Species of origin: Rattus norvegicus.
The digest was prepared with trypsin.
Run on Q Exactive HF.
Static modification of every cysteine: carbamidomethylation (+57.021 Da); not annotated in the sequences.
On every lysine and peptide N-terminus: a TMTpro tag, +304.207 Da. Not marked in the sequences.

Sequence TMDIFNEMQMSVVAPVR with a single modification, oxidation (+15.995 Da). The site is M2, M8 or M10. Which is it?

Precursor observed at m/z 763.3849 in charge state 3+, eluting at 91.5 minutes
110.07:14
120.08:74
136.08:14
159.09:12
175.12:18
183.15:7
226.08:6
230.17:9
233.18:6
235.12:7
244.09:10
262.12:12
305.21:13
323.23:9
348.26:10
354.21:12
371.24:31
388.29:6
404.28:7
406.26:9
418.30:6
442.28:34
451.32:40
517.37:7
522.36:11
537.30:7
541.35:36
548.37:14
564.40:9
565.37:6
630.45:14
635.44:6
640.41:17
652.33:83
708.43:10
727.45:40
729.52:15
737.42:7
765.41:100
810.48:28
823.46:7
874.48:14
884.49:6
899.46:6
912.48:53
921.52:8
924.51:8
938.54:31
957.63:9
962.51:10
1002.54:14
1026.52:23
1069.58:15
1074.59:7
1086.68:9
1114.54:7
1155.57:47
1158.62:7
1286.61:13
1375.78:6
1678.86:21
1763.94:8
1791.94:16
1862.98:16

The answer is M10, corresponding to TMDIFNEMQM[Oxidation]SVVAPVR. M10 accounts for y8 at 874.48, y9 at 1002.54 and b8 at 1286.61, which M8 cannot do. M10 accounts for b3 at 652.33, b4 at 765.41 and b5 at 912.48, which M2 cannot do.

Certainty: 99%
Peak labels: immonium F (120.08), y1 (175.12), internal NE-H2O (226.08), internal NE (244.09), internal FN (262.12), cleaved tag (305.21), y3-NH3 (354.21), y3 (371.24), b1 (406.26), y4 (442.28), b2 (537.30), y5 (541.35), y6 (640.41), b3 (652.33), y7 (727.45), a4 (737.42), b4 (765.41), y8-CH4SO (810.48), y8 (874.48), a5 (884.49), b5 (912.48), y9-CH4SO (938.54), y9 (1002.54), b6 (1026.52), y10-CH4SO (1069.58), b7 (1155.57), b8 (1286.61)